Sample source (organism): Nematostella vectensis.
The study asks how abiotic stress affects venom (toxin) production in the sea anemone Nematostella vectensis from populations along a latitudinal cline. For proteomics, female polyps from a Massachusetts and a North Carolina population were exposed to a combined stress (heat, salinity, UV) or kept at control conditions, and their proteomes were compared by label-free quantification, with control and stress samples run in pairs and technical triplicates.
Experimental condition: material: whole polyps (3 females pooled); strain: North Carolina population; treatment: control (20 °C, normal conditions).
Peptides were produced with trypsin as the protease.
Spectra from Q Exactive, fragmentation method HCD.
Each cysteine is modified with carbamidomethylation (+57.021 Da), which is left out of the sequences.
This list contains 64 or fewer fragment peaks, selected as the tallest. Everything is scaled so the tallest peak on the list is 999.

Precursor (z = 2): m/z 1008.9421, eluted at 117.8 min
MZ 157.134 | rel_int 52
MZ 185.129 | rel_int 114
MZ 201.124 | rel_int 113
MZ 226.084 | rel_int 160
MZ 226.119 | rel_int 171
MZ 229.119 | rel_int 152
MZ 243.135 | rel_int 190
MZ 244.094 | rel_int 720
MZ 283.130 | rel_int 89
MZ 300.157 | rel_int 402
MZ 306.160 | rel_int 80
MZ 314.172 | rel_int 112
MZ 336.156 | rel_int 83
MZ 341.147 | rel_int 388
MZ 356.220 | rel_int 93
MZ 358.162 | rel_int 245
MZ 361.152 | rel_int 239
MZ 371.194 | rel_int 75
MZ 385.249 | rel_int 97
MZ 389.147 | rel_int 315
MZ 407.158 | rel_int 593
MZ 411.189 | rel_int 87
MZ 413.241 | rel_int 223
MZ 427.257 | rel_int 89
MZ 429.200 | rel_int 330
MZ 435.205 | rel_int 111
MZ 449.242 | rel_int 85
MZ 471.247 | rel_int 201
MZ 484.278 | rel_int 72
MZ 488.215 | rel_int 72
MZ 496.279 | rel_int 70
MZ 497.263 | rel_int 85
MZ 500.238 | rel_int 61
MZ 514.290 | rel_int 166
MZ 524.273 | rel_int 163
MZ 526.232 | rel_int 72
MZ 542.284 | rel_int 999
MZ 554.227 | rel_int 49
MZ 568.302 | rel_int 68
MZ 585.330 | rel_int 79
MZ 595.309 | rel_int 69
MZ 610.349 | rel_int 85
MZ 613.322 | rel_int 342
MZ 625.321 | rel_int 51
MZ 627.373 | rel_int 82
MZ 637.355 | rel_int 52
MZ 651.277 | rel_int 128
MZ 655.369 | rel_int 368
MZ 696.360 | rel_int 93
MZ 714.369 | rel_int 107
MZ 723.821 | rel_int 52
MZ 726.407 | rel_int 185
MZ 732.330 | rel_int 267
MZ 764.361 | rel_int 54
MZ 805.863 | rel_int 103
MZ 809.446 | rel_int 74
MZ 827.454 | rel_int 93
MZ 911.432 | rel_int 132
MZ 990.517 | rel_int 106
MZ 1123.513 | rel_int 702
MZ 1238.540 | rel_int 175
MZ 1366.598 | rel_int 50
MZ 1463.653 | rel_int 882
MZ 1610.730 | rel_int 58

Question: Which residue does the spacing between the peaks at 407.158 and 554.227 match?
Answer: The gap comes to 147.069. The residue that fits is phenylalanine (F), residue mass 147.068.

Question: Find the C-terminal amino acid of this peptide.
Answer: R, arginine.

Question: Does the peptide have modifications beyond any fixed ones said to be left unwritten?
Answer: The answer is no.

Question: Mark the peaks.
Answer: 306.160 y(2) +MR; 435.205 y(3) +E; 764.361 y(6) +ITD; 911.432 y(7) +F; 1123.513 y(9) +PD; 1238.540 y(10) +D; 1463.653 y(12) +PQ; 732.330 y(12)++; 1610.730 y(13) +F; 805.863 y(13)++; 244.094 b(2) +EN; 407.158 b(3) +Y; 554.227 b(4) +F; 651.277 b(5) +P; 1366.598 b(11); 723.821 y(12)-NH3++; 226.084 b(2)-H2O; 389.147 b(3)-H2O; 526.232 a(4); 341.147 internal-PQD; 488.215 internal-FPQD

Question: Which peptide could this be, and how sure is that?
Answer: {"ENYFPQDPDFITDEMR": "confident"}

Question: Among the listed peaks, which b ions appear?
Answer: b2, b3, b4, b5 and b11.

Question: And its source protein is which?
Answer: Uncharacterized protein (NEMVEDRAFT_v1g70014, A7S7J7), residues 30 to 45.